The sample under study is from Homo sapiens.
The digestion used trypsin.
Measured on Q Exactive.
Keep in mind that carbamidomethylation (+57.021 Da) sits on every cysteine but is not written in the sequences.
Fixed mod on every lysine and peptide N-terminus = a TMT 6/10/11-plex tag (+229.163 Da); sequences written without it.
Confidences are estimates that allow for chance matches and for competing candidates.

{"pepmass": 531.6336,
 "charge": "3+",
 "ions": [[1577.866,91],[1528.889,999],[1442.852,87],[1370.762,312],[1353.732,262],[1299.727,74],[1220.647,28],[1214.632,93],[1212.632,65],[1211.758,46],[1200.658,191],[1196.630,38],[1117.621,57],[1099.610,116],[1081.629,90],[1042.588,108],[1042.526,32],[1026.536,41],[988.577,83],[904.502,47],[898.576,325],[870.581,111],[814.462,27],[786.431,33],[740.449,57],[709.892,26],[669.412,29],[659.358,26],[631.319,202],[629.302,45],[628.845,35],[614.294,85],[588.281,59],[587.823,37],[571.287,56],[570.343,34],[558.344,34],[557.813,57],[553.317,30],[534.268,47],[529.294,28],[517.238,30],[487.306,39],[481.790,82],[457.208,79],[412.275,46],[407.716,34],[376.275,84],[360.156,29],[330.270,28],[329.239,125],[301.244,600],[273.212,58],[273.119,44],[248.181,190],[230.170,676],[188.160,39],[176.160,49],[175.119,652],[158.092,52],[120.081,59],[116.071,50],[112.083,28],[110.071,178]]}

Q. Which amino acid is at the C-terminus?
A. The residue is arginine (R).

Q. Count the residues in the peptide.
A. Its length is 9 residues.

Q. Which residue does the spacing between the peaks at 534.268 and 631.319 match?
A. The gap equals 97.051 and corresponds to proline (P), which has a residue mass of 97.053.

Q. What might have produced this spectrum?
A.
* VM(ox)EKPPFDR 0.99

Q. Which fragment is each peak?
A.
| m/z | ion |
|---|---|
| 175.119 | y1 +R |
| 534.268 | y4 +PFD |
| 631.319 | y5 +P |
| 988.577 | y6 +K |
| 1117.621 | y7 +E |
| 329.239 | b1 +V |
| 481.790 | b4++ +M(ox)EK |
| 709.892 | b8++ |
| 158.092 | y1-NH3 |
| 273.119 | y2-NH3 |
| 517.238 | y4-NH3 |
| 614.294 | y5-NH3 |
| 1099.610 | y7-H2O |
| 1200.658 | y8-CH4SO |
| 412.275 | b2-CH4SO |
| 898.576 | b4-CH4SO |
| 301.244 | a1 |
| 360.156 | int(PFD) |
| 457.208 | int(PPFD) |
| 120.081 | F immonium |
| 230.170 | cleaved tag |

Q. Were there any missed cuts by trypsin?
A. None present.

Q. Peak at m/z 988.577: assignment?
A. The ion observed at m/z 988.577 is y6. It represents the last 6 residues (KPPFDR), charge 1+.